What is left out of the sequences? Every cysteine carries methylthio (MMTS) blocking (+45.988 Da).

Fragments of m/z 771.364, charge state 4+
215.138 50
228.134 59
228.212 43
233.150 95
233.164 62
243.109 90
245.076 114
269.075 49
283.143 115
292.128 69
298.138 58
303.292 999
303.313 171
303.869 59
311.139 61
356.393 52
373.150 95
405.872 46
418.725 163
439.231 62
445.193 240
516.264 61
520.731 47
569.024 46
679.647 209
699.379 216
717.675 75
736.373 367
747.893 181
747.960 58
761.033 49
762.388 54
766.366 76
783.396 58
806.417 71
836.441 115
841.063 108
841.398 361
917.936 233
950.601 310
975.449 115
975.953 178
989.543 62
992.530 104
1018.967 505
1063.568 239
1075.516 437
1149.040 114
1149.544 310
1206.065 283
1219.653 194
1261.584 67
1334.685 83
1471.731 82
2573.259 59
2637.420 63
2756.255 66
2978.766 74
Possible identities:
1. SIEDVQNFLSDCTIHDGVAGVHFIYTR	99%
PTMs: only the fixed ones
Bond coverage: 15 of 26
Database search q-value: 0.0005
Protein match: Heterogeneous nuclear ribonucleoprotein F (Hnrnpf, Q9Z2X1)
Observed mass: 3081.427 Da
Order taken from the database: S1-D4, V5-Q6, C12-I14, G17-V18, G20-V21, F23-I24, Y25-R27
Identified fragments: internal TI = 215.138, internal VQ = 228.134, internal QN = 243.109, internal ED = 245.076, y6(2+) = 418.725, y3 = 439.231, b4 = 445.193, y18(3+) = 679.647, y5 = 699.379, y13(2+) = 736.373, y20(3+) = 766.366, y6 = 836.441, y16(2+) = 917.936, y17(2+) = 975.449, y17(2+) M+1 = 975.953, y8 = 992.530, y18(2+) = 1018.967, y9 = 1063.568, y19(2+) = 1075.516, y20(2+) = 1149.040, y21(2+) = 1206.065, y11 = 1219.653, y22-NH3(2+) = 1261.584, y12 = 1334.685, y13 = 1471.731

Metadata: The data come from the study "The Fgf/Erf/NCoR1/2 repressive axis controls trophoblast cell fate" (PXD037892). The sample analysed here came from Mus musculus. Sample conditions: strain: TSGFP trophoblast stem cell line; material: trophoblast stem cells; genotype: Tbl1x-3xFlag overexpression; treatment: PD0325901; dose: 3 µM; extract: anti-FLAG co-immunoprecipitation of nuclear extract, on-bead digest; method: Q Exactive HF. Proteins were digested with trypsin. The method of fragmentation was HCD.